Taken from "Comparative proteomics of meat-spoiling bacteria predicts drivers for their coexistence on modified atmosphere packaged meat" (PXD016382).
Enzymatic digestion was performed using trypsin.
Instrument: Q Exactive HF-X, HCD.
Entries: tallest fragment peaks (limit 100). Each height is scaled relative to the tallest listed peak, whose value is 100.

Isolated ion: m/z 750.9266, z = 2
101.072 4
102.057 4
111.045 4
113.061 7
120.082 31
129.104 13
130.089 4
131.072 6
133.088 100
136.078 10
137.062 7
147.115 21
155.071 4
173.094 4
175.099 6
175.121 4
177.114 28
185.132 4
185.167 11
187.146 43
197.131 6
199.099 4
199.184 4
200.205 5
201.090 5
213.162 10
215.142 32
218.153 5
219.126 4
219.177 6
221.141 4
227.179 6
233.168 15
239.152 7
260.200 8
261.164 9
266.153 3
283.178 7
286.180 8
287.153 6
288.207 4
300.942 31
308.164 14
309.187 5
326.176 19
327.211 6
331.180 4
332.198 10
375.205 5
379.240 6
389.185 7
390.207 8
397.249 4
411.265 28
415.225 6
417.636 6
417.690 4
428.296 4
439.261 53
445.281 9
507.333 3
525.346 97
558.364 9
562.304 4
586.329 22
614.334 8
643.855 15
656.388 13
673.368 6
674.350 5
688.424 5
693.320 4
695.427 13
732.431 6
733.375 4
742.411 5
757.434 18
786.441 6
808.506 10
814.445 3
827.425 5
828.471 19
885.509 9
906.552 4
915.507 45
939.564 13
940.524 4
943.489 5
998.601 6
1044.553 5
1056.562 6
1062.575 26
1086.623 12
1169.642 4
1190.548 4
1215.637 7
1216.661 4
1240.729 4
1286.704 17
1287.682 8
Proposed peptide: [Gln->pyro-Glu]-QTLLFSATMPPAIK
ID confidence: strong, 90%
Modifications: cyclisation to pyroglutamate on the N-terminus
Elemental formula: C70H113N15O19S
Calculated monoisotopic mass: 1499.8058 Da
Precursor mass error: +21.9 ppm
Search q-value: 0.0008
Neutral mass: 1499.839 Da
Order not fixed by the main ion series: Q1-L3, P11-A12
Ion assignments:
101.072 immonium Q
120.082 immonium F
129.104 y1-H2O
130.089 y1-NH3
147.115 y1
260.200 y2
266.153 internal PPA
308.164 b3-H2O
326.176 b3
379.240 internal PPAI
411.265 y4-NH3
428.296 y4
439.261 b4
525.346 y5
586.329 b5
656.388 y6
673.368 b6
742.411 precursor-NH3++
757.434 y7
828.471 y8
915.507 y9
1062.575 y10